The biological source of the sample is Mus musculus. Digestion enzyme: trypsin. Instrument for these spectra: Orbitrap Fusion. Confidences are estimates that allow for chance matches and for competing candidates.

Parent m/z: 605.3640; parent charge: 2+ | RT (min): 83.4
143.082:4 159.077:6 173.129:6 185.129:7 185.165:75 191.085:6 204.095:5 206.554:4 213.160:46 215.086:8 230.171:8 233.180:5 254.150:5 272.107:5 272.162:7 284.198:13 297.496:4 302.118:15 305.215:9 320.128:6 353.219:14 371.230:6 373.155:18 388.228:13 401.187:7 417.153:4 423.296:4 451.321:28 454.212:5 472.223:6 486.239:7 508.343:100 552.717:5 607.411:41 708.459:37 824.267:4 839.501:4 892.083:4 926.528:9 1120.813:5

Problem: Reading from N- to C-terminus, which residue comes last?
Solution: Lysine, K.

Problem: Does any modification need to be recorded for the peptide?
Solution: Yes - a TMTpro tag on K9.

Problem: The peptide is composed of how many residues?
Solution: 9 amino acid residues.

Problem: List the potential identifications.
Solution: VIASMTVGK(tmtpro)
Certainty: 99%

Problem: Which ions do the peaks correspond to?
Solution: 451.321: y1; 508.343: y2; 607.411: y3; 708.459: y4; 839.501: y5; 926.528: y6; 213.160: b2; 284.198: b3; 371.230: b4; 353.219: b4-H2O; 185.165: a2; 159.077: int. AS; 185.129: int. IA; 254.150: int. IAS-H2O; 272.162: int. IAS; 302.118: int. SMT-H2O; 320.128: int. SMT; 305.215: tag ion

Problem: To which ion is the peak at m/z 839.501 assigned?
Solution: The m/z 839.501 peak is y5, meaning the last 5 residues (MTVGK), charge 1+.